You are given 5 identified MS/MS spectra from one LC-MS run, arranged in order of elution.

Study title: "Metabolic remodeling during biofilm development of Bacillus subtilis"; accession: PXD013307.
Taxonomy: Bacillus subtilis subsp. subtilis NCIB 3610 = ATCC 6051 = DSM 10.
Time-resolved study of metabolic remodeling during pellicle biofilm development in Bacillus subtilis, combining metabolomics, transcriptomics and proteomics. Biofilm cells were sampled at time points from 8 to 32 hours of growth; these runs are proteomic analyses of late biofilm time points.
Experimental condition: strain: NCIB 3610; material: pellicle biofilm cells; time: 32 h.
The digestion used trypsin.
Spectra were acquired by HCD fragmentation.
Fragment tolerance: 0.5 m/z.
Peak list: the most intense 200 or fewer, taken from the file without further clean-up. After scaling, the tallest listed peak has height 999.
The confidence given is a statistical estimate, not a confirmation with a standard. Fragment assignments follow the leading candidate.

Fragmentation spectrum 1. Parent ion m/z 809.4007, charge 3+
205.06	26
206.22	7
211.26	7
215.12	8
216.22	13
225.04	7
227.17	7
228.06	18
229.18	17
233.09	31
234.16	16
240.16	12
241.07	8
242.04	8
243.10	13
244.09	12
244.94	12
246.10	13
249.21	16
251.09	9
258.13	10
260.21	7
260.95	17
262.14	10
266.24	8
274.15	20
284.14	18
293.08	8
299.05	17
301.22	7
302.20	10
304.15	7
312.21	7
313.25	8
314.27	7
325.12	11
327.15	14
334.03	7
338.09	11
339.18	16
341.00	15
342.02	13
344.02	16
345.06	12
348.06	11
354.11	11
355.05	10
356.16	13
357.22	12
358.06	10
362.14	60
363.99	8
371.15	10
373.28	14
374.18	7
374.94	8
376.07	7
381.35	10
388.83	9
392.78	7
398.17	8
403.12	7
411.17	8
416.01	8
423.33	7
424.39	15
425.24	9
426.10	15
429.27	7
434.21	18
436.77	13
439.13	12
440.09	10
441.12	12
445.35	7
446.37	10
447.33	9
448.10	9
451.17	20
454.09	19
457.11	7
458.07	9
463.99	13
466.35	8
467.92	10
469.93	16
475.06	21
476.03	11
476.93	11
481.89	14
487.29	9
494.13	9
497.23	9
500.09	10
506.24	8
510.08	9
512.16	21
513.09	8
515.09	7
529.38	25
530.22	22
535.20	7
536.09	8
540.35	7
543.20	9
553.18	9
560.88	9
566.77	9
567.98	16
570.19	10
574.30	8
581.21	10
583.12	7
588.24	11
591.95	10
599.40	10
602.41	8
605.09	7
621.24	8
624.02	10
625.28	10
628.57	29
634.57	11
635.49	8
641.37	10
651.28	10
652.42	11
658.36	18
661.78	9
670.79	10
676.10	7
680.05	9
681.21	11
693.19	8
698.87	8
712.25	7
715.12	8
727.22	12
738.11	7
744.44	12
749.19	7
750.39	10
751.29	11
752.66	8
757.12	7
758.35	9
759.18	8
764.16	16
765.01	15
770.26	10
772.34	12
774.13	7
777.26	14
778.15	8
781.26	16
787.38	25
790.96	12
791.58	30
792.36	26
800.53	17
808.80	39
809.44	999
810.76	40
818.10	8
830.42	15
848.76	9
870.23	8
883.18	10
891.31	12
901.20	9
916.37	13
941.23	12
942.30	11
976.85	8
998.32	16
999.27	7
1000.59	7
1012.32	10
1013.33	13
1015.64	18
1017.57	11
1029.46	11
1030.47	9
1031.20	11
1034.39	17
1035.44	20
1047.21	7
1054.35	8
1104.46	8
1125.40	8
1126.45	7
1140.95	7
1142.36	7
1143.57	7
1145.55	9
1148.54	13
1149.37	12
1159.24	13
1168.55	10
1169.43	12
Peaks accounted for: 434.21 [y4], 274.15 [y5²⁺ +L], 781.26 [y7 +M[+15.9949]S], 998.32 [y9 +GC[+57.0215]], 1168.55 [y11 +GL], 487.29 [b5], 602.41 [b6 +D], 830.42 [b8 +LD], 999.27 [y9 iso1]
Candidate: KLGTSDLDISEVGLGC[+57.0215]M[+15.9949]SLGTEK (confidence 99%)
Error: +3.6 ppm
Species: Bacillus subtilis

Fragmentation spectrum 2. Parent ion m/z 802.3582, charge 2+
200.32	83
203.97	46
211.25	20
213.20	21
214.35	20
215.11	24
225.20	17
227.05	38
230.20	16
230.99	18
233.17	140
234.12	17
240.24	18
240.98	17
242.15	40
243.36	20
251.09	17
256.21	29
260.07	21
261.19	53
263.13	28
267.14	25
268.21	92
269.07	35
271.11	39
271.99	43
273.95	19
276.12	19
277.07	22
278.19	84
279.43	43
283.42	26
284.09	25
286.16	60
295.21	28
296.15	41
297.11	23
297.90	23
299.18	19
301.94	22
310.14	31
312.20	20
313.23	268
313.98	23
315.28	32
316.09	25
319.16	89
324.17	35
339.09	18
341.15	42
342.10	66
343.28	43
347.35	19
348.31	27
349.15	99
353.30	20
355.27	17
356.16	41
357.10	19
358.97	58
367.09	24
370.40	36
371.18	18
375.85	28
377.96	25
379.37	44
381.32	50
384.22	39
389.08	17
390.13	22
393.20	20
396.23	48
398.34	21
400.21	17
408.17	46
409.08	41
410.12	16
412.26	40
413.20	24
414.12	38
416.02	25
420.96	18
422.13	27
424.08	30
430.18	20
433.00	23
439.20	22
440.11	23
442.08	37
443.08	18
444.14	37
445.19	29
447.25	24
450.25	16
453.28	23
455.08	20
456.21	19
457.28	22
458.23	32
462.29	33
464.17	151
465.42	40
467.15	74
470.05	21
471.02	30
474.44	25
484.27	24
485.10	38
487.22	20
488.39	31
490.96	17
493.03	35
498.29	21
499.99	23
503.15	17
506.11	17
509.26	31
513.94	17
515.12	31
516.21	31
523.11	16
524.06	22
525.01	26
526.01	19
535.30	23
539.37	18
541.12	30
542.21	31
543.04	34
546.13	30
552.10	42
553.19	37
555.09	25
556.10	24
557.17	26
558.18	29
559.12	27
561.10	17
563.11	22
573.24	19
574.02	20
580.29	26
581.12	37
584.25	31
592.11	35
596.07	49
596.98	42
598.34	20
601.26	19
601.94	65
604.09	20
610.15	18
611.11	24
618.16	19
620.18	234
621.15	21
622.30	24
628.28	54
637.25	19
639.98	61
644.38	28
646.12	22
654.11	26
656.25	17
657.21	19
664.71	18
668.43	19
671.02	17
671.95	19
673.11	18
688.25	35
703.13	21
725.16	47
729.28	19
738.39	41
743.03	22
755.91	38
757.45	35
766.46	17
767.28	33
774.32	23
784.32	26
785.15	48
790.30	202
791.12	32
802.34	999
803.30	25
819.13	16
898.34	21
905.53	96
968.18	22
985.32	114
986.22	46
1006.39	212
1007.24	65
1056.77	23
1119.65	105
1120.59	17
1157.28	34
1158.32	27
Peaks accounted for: 319.16 [y3 +DGK], 725.16 [y6 +EYN], 985.32 [y8 +PY], 261.19 [b2 +FI], 447.25 [b3 +W], 601.26 [b5-H2O], 233.17 [a2], 986.22 [y8 iso1]
Candidate: FIWGDPYEYNDGK (confidence 90%)
Error: +1.7 ppm

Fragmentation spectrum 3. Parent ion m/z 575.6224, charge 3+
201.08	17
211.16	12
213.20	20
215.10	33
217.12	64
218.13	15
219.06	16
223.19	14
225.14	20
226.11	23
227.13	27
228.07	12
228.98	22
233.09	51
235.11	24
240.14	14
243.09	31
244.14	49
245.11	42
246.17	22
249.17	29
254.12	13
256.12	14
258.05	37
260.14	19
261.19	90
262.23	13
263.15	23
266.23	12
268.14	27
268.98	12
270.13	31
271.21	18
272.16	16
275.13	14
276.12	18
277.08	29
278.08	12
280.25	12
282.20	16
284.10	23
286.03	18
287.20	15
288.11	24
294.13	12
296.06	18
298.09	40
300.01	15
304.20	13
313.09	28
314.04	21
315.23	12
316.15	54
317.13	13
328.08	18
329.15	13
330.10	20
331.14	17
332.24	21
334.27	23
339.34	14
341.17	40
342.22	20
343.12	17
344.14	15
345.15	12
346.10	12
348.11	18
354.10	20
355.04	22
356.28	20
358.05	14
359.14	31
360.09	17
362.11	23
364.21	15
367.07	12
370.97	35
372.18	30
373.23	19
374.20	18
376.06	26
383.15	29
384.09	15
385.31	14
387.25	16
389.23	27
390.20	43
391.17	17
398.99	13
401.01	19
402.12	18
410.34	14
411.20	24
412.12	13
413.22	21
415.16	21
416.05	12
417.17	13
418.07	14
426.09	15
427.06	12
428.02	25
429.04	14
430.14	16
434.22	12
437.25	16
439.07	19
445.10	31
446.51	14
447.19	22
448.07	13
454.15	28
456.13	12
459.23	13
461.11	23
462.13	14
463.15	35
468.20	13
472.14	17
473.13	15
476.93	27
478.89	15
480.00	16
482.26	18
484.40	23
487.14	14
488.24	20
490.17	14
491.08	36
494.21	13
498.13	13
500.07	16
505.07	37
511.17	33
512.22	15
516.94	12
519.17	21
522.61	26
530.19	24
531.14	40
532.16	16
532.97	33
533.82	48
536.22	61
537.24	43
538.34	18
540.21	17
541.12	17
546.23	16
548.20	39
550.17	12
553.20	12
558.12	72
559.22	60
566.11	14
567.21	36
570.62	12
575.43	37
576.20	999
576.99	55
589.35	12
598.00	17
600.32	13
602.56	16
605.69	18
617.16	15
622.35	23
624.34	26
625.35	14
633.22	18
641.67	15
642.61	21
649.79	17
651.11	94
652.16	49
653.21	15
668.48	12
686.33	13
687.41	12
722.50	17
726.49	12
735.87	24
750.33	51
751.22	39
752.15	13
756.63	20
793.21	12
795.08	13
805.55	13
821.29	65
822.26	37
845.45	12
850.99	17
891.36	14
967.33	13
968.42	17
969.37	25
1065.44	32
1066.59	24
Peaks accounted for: 261.19 [y2 +NK], 389.23 [y3 +Q], 536.22 [y4 +F], 651.11 [y5 +D], 750.33 [y6 +V], 821.29 [y7 +A], 968.42 [y8 +F], 1065.44 [y9 +P], 258.05 [b3 +ADA], 359.14 [b4 +T], 472.14 [b5 +I], 243.09 [y2-H2O], 652.16 [y5 iso1], 822.26 [y7 iso1], 1066.59 [y9 iso1]
Candidate: ADATISTPFAVDFQNK (confidence 99%)
Error: +2.1 ppm
Species: Bacillus subtilis

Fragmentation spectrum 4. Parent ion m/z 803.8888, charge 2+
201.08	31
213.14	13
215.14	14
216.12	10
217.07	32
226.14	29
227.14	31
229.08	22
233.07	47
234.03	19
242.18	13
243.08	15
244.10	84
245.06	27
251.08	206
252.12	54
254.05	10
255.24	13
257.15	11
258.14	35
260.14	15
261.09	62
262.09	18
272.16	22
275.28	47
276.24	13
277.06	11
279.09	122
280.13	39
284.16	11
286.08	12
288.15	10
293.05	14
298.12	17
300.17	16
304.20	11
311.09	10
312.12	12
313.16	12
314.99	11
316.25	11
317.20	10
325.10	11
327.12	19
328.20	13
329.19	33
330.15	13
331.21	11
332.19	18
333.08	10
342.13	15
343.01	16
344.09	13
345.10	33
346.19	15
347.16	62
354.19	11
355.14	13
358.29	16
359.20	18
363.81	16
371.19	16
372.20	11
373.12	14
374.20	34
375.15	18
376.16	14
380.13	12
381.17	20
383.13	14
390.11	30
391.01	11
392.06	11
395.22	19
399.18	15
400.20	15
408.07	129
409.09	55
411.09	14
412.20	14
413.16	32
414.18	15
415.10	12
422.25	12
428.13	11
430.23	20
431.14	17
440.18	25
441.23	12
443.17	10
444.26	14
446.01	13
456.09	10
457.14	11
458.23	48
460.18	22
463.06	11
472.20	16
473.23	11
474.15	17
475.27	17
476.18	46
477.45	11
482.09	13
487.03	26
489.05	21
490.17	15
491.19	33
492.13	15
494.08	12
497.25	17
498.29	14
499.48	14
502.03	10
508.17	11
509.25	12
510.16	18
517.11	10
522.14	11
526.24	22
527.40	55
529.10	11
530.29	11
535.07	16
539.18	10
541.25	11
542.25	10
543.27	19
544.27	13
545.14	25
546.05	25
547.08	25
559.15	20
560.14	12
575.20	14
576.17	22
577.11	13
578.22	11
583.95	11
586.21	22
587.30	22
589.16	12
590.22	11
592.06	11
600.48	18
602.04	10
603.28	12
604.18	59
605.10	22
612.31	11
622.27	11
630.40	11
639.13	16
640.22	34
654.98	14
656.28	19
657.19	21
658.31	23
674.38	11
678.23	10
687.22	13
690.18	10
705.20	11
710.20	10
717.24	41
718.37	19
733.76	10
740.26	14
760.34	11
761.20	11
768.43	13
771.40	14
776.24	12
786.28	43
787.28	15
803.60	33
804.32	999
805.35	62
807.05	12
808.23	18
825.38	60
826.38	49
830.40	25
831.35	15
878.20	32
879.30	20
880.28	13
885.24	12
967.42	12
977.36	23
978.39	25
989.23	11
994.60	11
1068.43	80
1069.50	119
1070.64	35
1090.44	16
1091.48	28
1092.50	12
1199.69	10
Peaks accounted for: 244.10 [y2 +PK], 359.20 [y3 +D], 430.23 [y4 +A], 543.27 [y5 +L], 656.28 [y6 +L], 771.40 [y7 +D], 1068.43 [y10 +PSL], 600.48 [y11²⁺ +M], 279.09 [b2 +DY], 408.07 [b3 +E], 539.18 [b4 +M], 226.14 [y2-H2O], 413.16 [y4-NH3], 261.09 [b2-H2O], 390.11 [b3-H2O], 705.20 [b6-H2O], 251.08 [a2], 380.13 [a3], 391.01 [b3-H2O iso1]
Candidate: DYEMPSLDLLADPK (confidence 99%)
Error: +2.1 ppm
Species: Bacillus subtilis

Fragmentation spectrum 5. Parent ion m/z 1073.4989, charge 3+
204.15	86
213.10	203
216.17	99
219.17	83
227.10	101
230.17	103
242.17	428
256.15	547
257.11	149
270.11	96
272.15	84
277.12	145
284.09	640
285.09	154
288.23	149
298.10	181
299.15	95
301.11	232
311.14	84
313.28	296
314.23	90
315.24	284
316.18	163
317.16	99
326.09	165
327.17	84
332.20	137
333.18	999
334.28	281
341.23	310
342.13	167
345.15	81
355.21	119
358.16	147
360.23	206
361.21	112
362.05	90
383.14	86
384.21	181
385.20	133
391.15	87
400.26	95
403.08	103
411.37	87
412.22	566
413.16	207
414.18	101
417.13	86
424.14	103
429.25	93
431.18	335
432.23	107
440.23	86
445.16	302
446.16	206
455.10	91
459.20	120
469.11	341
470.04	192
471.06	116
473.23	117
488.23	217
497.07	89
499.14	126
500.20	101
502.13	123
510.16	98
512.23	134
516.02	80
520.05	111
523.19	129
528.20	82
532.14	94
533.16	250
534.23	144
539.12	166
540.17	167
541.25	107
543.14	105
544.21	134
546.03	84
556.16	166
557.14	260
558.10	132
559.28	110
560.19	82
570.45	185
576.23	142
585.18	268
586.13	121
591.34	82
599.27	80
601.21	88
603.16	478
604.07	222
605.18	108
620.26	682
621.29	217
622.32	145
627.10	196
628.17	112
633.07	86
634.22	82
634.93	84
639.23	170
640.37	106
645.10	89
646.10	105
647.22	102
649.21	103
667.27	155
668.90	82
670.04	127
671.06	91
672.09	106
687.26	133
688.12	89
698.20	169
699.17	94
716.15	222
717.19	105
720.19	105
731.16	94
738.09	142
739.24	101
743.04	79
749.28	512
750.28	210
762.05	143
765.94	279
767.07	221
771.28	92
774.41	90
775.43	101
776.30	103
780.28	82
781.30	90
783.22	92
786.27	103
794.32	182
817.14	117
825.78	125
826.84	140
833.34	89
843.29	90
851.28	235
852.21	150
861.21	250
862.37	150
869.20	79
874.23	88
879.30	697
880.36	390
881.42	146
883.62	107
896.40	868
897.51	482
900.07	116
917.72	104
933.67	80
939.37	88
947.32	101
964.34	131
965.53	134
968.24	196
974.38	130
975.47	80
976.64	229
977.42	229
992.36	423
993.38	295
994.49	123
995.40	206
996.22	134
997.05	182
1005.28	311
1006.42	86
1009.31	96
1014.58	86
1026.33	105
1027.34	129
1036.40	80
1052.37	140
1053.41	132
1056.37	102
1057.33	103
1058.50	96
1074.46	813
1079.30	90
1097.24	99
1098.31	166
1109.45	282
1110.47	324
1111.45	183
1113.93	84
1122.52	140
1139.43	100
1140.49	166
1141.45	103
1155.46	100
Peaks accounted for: 333.18 [y2 +WK], 446.16 [y3 +I], 533.16 [y4 +S], 620.26 [y5 +S], 749.28 [y6 +E], 896.40 [y7 +F], 995.40 [y8 +V], 1052.37 [y9 +G], 1109.45 [y10 +G], 1005.28 [y19²⁺], 1113.93 [y21²⁺ +FA], 326.09 [b3 +LPD], 473.23 [b4 +F], 544.21 [b5 +A], 601.21 [b6 +G], 716.15 [b7 +D], 879.30 [b8 +Y], 992.36 [b9 +I], 1139.43 [b10 +F], 298.10 [a3], 621.29 [y5 iso1], 717.19 [b7 iso1], 750.28 [y6 iso1], 880.36 [b8 iso1], 897.51 [y7 iso1], 993.38 [b9 iso1], 996.22 [y8 iso1]
Candidate: LPDFAGDYIFAGPWQSGGDDGGVFESSIWK (confidence 99%)
Error: +2.5 ppm
Species: Bacillus subtilis